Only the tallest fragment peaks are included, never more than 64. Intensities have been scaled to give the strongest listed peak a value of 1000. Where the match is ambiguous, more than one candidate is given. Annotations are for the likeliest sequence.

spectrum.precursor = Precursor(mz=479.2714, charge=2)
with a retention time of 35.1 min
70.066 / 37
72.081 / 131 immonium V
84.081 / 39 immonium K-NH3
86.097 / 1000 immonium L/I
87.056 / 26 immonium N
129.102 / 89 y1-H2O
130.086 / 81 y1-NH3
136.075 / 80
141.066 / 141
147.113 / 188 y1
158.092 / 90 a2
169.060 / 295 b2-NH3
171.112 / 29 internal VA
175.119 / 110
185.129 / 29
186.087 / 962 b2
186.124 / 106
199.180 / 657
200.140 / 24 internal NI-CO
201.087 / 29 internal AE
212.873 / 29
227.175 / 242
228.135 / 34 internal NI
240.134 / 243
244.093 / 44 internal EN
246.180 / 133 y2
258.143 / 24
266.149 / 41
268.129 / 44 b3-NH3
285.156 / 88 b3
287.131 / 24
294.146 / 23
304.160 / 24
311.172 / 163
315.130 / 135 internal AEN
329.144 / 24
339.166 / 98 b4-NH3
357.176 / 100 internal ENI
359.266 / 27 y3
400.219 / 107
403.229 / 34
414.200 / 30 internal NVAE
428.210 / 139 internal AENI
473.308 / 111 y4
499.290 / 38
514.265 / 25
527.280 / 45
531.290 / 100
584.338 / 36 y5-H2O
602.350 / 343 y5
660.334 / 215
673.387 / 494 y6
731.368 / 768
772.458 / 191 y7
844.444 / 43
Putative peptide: ANVAENIVK
Confidence: 99%
Calculated mass: 956.5291 Da
Precursor error: -0.9 ppm
Backbone bonds with an ion: 7 of 8
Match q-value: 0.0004
Protein match: Pyruvate dehydrogenase [ubiquinone] (poxB, A0A4Y4B5I4)
Observed mass: 956.528 Da

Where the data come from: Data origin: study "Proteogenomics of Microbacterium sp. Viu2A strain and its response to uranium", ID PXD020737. Organism(s): Microbacterium sp. Conditions of this sample: strain: Viu2A. Digestion was done with trypsin. The mass spectrometer used for acquisition was Q Exactive HF.